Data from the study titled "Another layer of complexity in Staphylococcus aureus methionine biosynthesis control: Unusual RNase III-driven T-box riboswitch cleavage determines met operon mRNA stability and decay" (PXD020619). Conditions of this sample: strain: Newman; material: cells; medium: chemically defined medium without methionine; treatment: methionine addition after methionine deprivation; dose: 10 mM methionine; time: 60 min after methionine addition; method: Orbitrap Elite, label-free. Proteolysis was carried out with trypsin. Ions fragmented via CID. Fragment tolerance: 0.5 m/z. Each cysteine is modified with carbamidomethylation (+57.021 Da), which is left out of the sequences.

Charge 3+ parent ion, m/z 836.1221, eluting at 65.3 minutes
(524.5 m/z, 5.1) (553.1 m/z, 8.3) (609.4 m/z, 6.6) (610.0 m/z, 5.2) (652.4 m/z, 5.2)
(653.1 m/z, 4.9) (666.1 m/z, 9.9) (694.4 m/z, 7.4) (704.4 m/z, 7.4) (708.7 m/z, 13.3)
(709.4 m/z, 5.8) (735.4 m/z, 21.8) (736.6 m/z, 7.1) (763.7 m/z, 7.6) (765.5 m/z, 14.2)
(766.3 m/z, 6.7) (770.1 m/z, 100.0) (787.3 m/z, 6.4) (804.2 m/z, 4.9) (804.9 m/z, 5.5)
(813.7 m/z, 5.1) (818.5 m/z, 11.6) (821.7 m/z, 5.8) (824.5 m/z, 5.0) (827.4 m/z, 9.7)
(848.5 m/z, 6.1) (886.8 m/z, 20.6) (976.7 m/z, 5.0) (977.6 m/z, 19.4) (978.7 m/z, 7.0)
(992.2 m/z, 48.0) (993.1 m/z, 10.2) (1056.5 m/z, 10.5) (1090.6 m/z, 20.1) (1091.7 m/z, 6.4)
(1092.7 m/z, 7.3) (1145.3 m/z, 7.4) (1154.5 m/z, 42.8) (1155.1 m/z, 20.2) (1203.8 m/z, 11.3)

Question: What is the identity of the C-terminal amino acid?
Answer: K (lysine).

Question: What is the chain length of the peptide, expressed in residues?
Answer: Its length is 23 residues.

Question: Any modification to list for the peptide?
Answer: No, there is none to report.

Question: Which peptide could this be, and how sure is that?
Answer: AKPVKPEGCHAQLIELPFTATAK
ID confidence: 99%

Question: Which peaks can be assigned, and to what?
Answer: 735.4 y7, 848.5 y8 +L, 977.6 y9 +E, 1090.6 y10 +I, 1203.8 y11 +L, 992.2 y18^2, 1056.5 y19^2 +K, 1154.5 y21^2 +PV, 770.1 y21^3, 524.5 b5, 553.1 b10^2, 652.4 b12^2 +AQ, 708.7 b13^2 +L, 765.5 b14^2 +I, 886.8 b16^2 +EL, 736.6 y7 13C, 978.7 y9 13C, 1091.7 y10 13C

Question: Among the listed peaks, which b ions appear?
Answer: b5, b10, b12, b13, b14 and b16.

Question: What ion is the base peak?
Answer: m/z 770.1 is identified as y21^3, representing the last 21 residues (PVKPEGCHAQLIELPFTATAK), charge 3+.

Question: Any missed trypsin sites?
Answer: Missed cleavages: none.